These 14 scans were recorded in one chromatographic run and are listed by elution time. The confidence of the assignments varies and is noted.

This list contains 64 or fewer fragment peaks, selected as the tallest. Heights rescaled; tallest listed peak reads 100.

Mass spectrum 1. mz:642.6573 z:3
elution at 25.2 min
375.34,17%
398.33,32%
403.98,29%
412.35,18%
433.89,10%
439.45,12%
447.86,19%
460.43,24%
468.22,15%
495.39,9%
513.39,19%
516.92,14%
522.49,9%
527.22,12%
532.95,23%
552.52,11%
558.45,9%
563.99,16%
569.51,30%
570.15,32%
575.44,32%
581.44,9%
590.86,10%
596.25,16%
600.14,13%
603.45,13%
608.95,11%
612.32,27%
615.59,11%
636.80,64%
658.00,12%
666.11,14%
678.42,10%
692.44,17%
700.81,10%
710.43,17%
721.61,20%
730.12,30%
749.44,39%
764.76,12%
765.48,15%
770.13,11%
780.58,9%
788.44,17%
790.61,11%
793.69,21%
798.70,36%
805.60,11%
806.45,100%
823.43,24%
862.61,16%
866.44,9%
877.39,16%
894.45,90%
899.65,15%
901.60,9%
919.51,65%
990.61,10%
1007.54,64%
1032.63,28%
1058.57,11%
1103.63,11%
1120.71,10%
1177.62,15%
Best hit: SDQHQNLAIIGHVDH[+57.0215]GK
ID confidence: favoured, 70%
Other contenders: none found
Precursor neutral mass: 1924.950 Da
Marked peaks: 375.34 (y6^2), 398.33 (y3), 412.35 (b7^2), 447.86 (b8^2), 460.43 (y8^2), 468.22 (b4), 513.39 (y4), 516.92 (y9^2), 575.44 (y15^3 or b15^3), 596.25 (b5), 608.95 (y11^2), 612.32 (y5), 636.80 (parent-18^3), 658.00 (b12^2), 666.11 (y12^2), 710.43 (b6), 730.12 (y13^2), 749.44 (y6), 788.44 (y7-18), 798.70 (y14^2), 806.45 (y7), 823.43 (b7), 894.45 (b8), 919.51 (y8), 1007.54 (b9), 1032.63 (y9), 1103.63 (y10), 1120.71 (b10), 1177.62 (b11)

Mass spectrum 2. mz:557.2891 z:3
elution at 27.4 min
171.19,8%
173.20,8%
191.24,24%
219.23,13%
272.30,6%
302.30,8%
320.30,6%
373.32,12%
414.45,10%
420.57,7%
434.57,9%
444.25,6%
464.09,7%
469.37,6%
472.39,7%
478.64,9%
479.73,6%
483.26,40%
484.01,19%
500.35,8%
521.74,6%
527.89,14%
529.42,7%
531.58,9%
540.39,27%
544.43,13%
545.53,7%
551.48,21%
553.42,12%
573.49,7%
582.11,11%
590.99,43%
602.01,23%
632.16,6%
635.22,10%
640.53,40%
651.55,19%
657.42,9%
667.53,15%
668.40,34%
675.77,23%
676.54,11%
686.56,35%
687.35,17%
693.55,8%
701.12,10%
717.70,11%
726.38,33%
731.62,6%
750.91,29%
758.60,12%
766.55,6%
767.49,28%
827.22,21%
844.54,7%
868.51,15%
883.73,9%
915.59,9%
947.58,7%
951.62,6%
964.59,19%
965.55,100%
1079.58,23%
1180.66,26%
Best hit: AFTAVTNPTVN[+0.9840]SYKR
ID confidence: probable, 95%
Other contenders: none found
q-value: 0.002 | Precursor neutral mass: 1668.845 Da | Residues the ladder does not order: A1-F2, S12-R15
Marked peaks: 191.24 (a2), 219.23 (b2), 302.30 (b3-18), 320.30 (b3), 373.32 (b4-18), 472.39 (b5-18), 483.26 (y8^2), 540.39 (y9^2), 551.48 (parent-18^3), 553.42 (y4), 573.49 (b6-18), 590.99 (y10^2), 640.53 (y11^2), 668.40 (y5), 726.38 (y13^2), 767.49 (y6), 868.51 (y7), 947.58 (y8-18), 965.55 (y8), 1079.58 (y9), 1180.66 (y10)

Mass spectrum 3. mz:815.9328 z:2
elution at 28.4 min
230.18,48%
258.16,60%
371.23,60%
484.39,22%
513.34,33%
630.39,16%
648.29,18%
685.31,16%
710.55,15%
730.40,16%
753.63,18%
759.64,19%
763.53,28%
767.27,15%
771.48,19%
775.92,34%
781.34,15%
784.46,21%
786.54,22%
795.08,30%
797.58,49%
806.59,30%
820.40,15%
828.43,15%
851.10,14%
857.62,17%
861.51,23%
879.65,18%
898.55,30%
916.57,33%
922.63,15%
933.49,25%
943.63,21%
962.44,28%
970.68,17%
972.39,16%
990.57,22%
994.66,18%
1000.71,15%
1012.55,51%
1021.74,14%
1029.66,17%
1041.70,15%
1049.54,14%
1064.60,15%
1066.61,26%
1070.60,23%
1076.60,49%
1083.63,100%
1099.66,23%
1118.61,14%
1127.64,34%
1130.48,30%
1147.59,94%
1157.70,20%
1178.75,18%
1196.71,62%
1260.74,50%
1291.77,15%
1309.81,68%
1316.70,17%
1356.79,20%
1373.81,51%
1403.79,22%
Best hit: [+57.0215]-TVLIANTSNM[+15.9949]PVAAR
ID confidence: favoured, 70%
Other contenders: none found
Precursor neutral mass: 1629.851 Da
Marked peaks: 230.18 (a2), 258.16 (b2), 371.23 (b3), 484.39 (b4), 513.34 (y5), 857.62 (b8), 861.51 (y8), 962.44 (y9), 1076.60 (y10), 1118.61 (b10), 1147.59 (y11), 1260.74 (y12), 1356.79 (y13-17), 1373.81 (y13)

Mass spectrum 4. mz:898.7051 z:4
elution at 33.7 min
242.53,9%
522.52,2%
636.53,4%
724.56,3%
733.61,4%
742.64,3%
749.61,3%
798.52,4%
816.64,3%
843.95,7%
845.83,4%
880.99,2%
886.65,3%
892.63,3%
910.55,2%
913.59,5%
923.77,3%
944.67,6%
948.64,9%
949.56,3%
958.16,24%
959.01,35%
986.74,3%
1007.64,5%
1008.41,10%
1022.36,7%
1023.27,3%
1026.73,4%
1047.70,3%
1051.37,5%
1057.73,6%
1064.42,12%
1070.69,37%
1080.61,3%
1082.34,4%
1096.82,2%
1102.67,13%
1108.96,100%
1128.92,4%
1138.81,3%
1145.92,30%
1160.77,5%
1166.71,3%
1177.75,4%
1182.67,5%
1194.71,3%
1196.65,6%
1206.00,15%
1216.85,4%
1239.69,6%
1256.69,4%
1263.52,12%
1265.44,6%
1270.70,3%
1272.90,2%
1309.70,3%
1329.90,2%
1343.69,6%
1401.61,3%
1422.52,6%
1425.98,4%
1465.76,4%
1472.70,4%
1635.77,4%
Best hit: [+57.0215]-VLDGSGRPIDDGPEIVPEERQDIVGAAINPYSR
ID confidence: uncertain, 55%
Other contenders: VLD[+57.0215]GSGRPIDDGPEIVPEERQDIVGAAINPYSR (outside chance, 20%)
These differ only in where the modification sits.
Precursor neutral mass: 3590.791 Da
Marked peaks, assuming the first: 522.52 (y4), 636.53 (y5), 733.61 (b14^2), 742.64 (b7), 749.61 (y6), 948.64 (y9), 949.56 (y9+i), 958.16 (y17^2), 1007.64 (y18^2), 1047.70 (y10), 1064.42 (y19^2), 1102.67 (y31-18^3 or y31-17^3), 1128.92 (y20^2), 1145.92 (y32^3), 1160.77 (y11), 1182.67 (b11), 1206.00 (y22^2), 1216.85 (b22^2), 1239.69 (b12), 1263.52 (y23^2), 1422.52 (b27^2), 1425.98 (y26^2), 1465.76 (b14)

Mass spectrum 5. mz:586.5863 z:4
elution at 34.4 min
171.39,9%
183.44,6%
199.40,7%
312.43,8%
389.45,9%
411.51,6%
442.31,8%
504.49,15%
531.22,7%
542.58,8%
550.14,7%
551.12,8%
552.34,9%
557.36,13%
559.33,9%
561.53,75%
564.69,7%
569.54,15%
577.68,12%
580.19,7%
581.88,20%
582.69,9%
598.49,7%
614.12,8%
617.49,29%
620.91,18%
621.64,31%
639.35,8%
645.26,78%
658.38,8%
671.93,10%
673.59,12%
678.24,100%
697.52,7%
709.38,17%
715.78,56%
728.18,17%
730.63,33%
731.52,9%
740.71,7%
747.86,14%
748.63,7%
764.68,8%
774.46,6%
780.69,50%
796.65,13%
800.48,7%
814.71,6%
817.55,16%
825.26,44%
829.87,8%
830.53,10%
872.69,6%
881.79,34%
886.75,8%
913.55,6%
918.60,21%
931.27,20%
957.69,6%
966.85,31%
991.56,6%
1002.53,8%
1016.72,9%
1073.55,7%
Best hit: TPIVAVLGHVDHGKTSLLDTIR isolated at M+1
ID confidence: secure, 99%
Other contenders: none found
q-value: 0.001 | Precursor neutral mass: 2342.316 Da (M+1 peak) | Residues the ladder does not order: V10-K14, T20-R22
Marked peaks: 312.43 (b3), 389.45 (y3), 411.51 (b4), 504.49 (y4), 617.49 (y5), 715.78 (y20^3), 728.18 (y13^2), 730.63 (y6), 731.52 (y6+i), 747.86 (y21^3), 796.65 (y14^2), 800.48 (y7-17), 817.55 (y7), 825.26 (y15^2), 872.69 (y16-18^2), 881.79 (y16^2), 918.60 (y8), 931.27 (y17^2), 957.69 (y18-18^2), 966.85 (y18^2)

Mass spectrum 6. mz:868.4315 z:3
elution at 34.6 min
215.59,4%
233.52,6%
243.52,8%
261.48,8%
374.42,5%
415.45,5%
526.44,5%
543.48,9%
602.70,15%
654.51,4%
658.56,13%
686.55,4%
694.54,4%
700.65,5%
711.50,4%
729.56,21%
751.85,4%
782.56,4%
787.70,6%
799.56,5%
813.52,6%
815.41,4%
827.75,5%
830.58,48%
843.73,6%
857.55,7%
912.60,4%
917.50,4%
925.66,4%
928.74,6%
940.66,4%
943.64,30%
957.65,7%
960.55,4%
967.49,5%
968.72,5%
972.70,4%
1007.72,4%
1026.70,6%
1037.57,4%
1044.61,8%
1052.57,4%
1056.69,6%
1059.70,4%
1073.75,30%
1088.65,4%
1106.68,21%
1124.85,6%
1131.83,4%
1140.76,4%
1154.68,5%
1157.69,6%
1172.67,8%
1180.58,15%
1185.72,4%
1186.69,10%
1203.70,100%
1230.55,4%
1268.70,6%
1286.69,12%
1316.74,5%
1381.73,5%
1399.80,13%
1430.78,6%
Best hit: IELSSAQQTDVNLPYITADQNGPK isolated at M+1
ID confidence: favoured, 70%
Other contenders: IELSSAQQTDVN[+0.9840]LPYITADQNGPK (outside chance, 20%)
The extra dalton could be deamidation or an isotope peak.
Precursor neutral mass: 2602.273 Da (M+1 peak)
Marked peaks, assuming the first: 526.44 (y5-17), 543.48 (y5), 602.70 (y11^2), 658.56 (y6), 700.65 (b13^2), 729.56 (y7 or b7), 813.52 (y8-17), 830.58 (y8), 857.55 (b8), 925.66 (y9-18), 940.66 (b9-18), 943.64 (y9), 1056.69 (b10-17), 1073.75 (b10), 1088.65 (y10-18), 1106.68 (y10), 1154.68 (b11-18), 1172.67 (b11), 1185.72 (y11-18), 1186.69 (y11-17), 1203.70 (y11), 1286.69 (b12), 1316.74 (y12), 1399.80 (b13), 1430.78 (y13)

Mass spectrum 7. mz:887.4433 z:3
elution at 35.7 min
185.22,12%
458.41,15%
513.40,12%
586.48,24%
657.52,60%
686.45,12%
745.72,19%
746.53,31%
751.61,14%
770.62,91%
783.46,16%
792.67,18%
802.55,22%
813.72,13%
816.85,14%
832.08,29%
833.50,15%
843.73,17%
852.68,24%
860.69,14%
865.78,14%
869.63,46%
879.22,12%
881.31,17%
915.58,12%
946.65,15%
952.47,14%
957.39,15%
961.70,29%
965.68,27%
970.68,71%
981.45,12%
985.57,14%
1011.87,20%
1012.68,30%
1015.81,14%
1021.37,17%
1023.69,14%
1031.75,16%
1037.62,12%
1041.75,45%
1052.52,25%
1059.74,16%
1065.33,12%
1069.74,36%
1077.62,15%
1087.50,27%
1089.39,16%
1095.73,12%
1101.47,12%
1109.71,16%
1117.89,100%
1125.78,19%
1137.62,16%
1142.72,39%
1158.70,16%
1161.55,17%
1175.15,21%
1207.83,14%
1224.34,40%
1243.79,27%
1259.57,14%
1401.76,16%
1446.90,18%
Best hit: EVASQTND[+57.0215]NAGDGTTTATVLAQAIVR
ID confidence: outside chance, 35%
Other contenders: EVASQTNDNAGD[+57.0215]GTTTATVLAQAIVR (outside chance, 20%); E[+57.0215]VASQTNDNAGDGTTTATVLAQAIVR (outside chance, 10%)
These differ only in where the modification sits.
Precursor neutral mass: 2659.308 Da
Marked peaks, assuming the first: 458.41 (y4), 586.48 (y5), 657.52 (y6), 770.62 (y7), 869.63 (y8), 970.68 (y9), 1041.75 (y10), 1087.50 (b10), 1125.78 (y11-17), 1137.62 (y22^2 or b23^2), 1142.72 (y11), 1207.83 (y24-18^2), 1243.79 (y12), 1259.57 (b12), 1401.76 (y14)

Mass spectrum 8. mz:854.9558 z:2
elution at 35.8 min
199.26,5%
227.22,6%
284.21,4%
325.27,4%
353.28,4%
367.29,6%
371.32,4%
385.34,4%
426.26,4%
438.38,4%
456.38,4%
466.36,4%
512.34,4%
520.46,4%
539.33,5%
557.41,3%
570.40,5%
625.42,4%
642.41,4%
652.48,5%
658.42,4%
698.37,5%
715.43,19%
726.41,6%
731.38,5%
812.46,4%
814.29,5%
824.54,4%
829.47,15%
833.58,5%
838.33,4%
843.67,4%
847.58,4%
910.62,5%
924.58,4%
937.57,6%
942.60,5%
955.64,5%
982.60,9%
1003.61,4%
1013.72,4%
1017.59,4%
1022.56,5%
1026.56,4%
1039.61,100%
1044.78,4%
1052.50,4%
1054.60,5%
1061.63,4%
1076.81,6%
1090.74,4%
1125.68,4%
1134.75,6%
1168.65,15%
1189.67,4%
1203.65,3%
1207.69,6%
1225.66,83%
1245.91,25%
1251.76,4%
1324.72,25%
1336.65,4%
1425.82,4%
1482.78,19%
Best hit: LLGTVGEPINPE[+57.0215]AWR
ID confidence: favoured, 70%
Other contenders: none found
Precursor neutral mass: 1707.897 Da
Marked peaks: 199.26 (a2), 227.22 (b2), 284.21 (b3), 367.29 (b4-18), 385.34 (b4), 456.38 (a5), 466.36 (b5-18), 520.46 (y8^2), 642.41 (a7), 652.48 (b7-18), 698.37 (y5-17), 715.43 (y5), 812.46 (y6-17), 829.47 (y6), 924.58 (y7-18), 942.60 (y7), 1022.56 (y8-17), 1039.61 (y8), 1168.65 (y9), 1207.69 (y10-18), 1225.66 (y10), 1324.72 (y11), 1425.82 (y12), 1482.78 (y13)

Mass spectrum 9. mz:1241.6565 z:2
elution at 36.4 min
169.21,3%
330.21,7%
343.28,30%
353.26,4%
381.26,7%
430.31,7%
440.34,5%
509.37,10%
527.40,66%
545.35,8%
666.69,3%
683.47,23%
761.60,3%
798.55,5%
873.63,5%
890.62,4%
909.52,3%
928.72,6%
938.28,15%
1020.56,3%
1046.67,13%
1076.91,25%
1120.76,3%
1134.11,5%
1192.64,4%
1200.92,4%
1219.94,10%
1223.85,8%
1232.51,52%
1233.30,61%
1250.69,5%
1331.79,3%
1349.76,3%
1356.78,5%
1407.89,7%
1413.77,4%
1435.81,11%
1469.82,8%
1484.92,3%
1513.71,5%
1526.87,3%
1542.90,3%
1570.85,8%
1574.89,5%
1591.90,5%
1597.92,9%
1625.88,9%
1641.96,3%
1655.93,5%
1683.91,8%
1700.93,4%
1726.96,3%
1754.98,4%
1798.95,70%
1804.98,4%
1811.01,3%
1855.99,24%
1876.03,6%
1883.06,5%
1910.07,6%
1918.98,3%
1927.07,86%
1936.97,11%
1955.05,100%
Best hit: TLDLYANVRPTYYLDGVPSPVK isolated at M+1
ID confidence: secure, 99%
Other contenders: none found
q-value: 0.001 | Precursor neutral mass: 2481.298 Da (M+1 peak) | Residues the ladder does not order: T1-L2, L4-Y5, N7-V8, P10-Y12, P20-K22
Marked peaks: 330.21 (b3), 343.28 (y3), 430.31 (y4), 509.37 (y5-18), 527.40 (y5), 683.47 (y7), 798.55 (y8), 873.63 (b8-17), 890.62 (b8), 1046.67 (b9), 1076.91 (y19^2), 1134.11 (y20^2), 1232.51 (parent-18^2), 1407.89 (b12), 1435.81 (y13), 1542.90 (a13), 1570.85 (b13), 1574.89 (y14-17), 1591.90 (y14), 1655.93 (a14), 1683.91 (b14), 1798.95 (b15), 1804.98 (y16), 1855.99 (b16), 1876.03 (y17), 1927.07 (a17), 1936.97 (b17-18), 1955.05 (b17)

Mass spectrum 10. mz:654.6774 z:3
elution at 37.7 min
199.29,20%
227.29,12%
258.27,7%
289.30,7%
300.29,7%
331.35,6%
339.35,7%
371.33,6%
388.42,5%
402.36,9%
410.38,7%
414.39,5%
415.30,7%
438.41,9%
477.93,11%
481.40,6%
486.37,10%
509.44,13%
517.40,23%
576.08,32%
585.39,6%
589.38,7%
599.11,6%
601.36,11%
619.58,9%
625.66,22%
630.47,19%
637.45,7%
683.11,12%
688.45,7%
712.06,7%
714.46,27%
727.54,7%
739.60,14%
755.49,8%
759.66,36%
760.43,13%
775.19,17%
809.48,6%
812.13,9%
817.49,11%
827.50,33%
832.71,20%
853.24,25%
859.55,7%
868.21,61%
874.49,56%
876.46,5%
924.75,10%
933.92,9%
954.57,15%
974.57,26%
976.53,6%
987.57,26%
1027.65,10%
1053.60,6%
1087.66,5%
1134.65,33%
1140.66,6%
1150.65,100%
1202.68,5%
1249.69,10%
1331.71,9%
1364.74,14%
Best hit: KQSPC[+57.0215]IIFIDEIDAVGR isolated at M+1
ID confidence: secure, 99%
Other contenders: none found
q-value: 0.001 | Precursor neutral mass: 1961.010 Da (M+1 peak) | Residues the ladder does not order: K1-Q2, S3-C5, V15-R17
Marked peaks: 331.35 (y3), 402.36 (y4), 414.39 (b7^2), 517.40 (y5), 601.36 (b5), 630.47 (y6), 714.46 (b6), 759.66 (y7), 827.50 (b7), 853.24 (y15^2), 874.49 (y8), 974.57 (b8), 987.57 (y9), 1087.66 (b9), 1134.65 (y10), 1202.68 (b10), 1331.71 (b11)

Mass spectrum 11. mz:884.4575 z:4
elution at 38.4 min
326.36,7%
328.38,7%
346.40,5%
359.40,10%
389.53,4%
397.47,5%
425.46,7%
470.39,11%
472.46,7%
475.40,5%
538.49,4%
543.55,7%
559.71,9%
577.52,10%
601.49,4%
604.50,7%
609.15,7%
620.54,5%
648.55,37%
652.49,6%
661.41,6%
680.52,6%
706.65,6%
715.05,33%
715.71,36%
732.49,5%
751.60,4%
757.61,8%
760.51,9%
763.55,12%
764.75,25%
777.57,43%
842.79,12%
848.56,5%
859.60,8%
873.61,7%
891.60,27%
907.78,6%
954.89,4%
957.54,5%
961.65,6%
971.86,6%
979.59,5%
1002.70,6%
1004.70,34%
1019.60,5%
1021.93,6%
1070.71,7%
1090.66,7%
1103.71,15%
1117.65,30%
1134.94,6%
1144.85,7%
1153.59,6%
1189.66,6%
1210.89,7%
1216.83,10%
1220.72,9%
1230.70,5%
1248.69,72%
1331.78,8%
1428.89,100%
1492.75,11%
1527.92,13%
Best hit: no peptide assigned
Precursor neutral mass: 3533.801 Da

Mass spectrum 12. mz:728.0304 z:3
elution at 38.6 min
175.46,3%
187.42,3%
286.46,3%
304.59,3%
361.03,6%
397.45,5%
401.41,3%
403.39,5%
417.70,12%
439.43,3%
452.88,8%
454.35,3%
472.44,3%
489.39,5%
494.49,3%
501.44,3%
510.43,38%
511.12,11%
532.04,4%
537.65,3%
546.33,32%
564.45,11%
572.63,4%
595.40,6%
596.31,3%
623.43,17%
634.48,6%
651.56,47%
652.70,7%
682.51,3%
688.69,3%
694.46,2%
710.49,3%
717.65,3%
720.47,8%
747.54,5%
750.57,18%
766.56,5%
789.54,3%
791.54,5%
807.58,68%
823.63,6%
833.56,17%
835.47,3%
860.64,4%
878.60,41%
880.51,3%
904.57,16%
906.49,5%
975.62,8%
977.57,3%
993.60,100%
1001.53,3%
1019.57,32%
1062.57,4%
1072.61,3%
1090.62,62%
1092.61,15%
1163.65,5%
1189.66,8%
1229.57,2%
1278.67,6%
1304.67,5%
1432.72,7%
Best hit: LAH[+57.0215]DEPLADAVDAGVSFIER
ID confidence: uncertain, 45%
Other contenders: LAHD[+57.0215]EPLADAVDAGVSFIER (outside chance, 20%); LAHDE[+57.0215]PLADAVDAGVSFIER (outside chance, 5%)
These differ only in where the modification sits.
Precursor neutral mass: 2181.069 Da
Marked peaks, assuming the first: 417.70 (b7^2), 452.88 (b8^2), 494.49 (b4), 510.43 (b9^2), 564.45 (y4), 623.43 (b5), 634.48 (y5-17), 651.56 (y5), 652.70 (y5+i), 688.69 (b13^2), 720.47 (b6), 750.57 (y6), 766.56 (b15^2), 789.54 (y7-18), 807.58 (y7), 833.56 (b7), 860.64 (y8-18), 878.60 (y8), 904.57 (b8), 975.62 (y9-18), 993.60 (y9), 1001.53 (b9-18), 1019.57 (b9), 1072.61 (b10-18), 1090.62 (b10), 1092.61 (y10), 1163.65 (y11), 1189.66 (b11), 1278.67 (y12), 1304.67 (b12), 1432.72 (b14)

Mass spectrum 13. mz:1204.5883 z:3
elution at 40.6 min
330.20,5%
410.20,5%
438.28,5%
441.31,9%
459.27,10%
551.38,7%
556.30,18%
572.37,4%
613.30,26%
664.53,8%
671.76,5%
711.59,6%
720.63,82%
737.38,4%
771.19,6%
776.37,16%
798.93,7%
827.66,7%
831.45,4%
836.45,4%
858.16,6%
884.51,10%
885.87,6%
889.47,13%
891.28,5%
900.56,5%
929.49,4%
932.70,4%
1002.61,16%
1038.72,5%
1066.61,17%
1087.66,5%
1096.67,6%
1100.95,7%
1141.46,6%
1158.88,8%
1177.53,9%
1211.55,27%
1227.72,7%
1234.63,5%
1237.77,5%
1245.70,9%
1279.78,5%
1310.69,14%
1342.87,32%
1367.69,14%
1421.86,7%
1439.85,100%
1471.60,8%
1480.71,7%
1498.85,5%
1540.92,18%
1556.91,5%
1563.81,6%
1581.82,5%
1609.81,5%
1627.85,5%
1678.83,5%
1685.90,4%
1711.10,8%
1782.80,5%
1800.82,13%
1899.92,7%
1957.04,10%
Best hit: ETVEMPLEHPDMFEDVGITPPSGVLLYGPPGTGK isolated at M+2
ID confidence: secure, 99%
Other contenders: none found
Precursor neutral mass: 3610.743 Da (M+2 peak) | Residues the ladder does not order: E1-V3, E4-E8, P10-F13, P29-K34
Marked peaks: 330.20 (b3), 441.31 (y5-18 or b4-18), 459.27 (y5 or b4), 551.38 (y11^2), 556.30 (y6), 572.37 (b5-18), 613.30 (y7), 720.63 (y15^2), 771.19 (y16^2), 776.37 (y8), 827.66 (y17^2), 889.47 (y9), 929.49 (b8), 1002.61 (y10), 1066.61 (b9), 1158.88 (y12), 1227.72 (y13-18), 1245.70 (y13), 1342.87 (y14), 1421.86 (y15-18), 1439.85 (y15), 1540.92 (y16), 1556.91 (b13), 1685.90 (b14), 1711.10 (y18), 1782.80 (b15-18), 1800.82 (b15), 1899.92 (b16), 1957.04 (b17)

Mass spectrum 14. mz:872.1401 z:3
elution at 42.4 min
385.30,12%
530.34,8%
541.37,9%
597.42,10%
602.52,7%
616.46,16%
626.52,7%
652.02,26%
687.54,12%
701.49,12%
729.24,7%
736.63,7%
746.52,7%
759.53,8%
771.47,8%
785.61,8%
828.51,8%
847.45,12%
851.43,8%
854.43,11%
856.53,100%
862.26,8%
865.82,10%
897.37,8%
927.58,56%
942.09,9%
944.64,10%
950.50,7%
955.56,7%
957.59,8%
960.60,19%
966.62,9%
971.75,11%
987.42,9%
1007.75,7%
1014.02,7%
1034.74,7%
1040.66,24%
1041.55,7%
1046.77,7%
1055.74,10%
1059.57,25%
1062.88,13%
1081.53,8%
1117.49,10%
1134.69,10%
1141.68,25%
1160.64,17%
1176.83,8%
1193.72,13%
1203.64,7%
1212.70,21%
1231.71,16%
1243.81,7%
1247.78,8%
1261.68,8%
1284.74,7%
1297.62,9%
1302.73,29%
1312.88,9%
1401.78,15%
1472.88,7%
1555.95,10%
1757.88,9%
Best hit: EFAERDVLVGDAVATLAPAFGVPLR isolated at M+1
ID confidence: secure, 99%
Other contenders: none found
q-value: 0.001 | Precursor neutral mass: 2613.398 Da (M+1 peak) | Residues the ladder does not order: E1-V7, G10-D11, A19-F20, G21-V22, P23-R25
Marked peaks: 385.30 (y3), 530.34 (b9^2), 541.37 (y5), 616.46 (b11^2), 652.02 (b12^2), 701.49 (b13^2), 759.53 (y7), 847.45 (b7), 856.53 (y8), 865.82 (parent-18^3), 927.58 (y9), 960.60 (b8), 1040.66 (y10), 1059.57 (b9), 1141.68 (y11), 1160.64 (y23-17^2 or y23-18^2), 1203.64 (a11), 1212.70 (y12), 1231.71 (b11), 1284.74 (b12-18), 1302.73 (b12), 1401.78 (b13), 1472.88 (b14), 1757.88 (b17)

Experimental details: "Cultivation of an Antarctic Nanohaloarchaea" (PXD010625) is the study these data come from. Conditions of this sample: run type: fraction series; organism: Candidatus Nanohaloarchaeum antarcticus with Halorubrum lacusprofundi (enrichment co-culture); material: cells (whole cell protein extract); extract: SDS-PAGE gel slice, in-gel trypsin digest; fraction: gel slice 52-95 kDa. The proteins were cleaved with trypsin. Analysis was carried out on Orbitrap Fusion Lumos. Expect fragment mass errors of up to 0.5 m/z.